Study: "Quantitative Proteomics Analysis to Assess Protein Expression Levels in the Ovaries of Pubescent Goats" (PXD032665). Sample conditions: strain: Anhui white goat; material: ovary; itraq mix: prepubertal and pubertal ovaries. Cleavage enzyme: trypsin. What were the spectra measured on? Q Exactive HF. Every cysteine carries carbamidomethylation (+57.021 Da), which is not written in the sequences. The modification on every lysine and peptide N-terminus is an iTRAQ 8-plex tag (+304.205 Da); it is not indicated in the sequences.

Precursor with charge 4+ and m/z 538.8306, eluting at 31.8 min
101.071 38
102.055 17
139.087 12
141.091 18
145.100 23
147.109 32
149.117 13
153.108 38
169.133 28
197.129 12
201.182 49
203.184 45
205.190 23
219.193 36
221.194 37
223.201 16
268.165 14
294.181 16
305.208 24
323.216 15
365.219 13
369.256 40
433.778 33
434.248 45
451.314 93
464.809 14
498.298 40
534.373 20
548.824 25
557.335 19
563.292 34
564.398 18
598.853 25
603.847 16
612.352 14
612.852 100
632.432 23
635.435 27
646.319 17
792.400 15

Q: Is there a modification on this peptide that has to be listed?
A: No modifications to list.

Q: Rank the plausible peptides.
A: KEETQPPVALK
Est. probability: 0.99

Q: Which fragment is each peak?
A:
101.07,imm(Q)
102.06,imm(E)
268.17,int PVA
294.18,int PPV
305.21,whole tag
369.26,b1++
433.78,b2++
451.31,y1
464.81,y6++
498.30,b3++
548.82,b4++
564.40,y2
603.85,b5-H2O++
612.85,b5++
635.44,y3

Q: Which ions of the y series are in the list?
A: y1, y2, y3 and y6.

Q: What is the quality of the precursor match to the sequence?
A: The theoretical m/z is 538.8331, which gives an error of -4.6 ppm.

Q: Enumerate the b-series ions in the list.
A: b1, b2, b3, b4 and b5.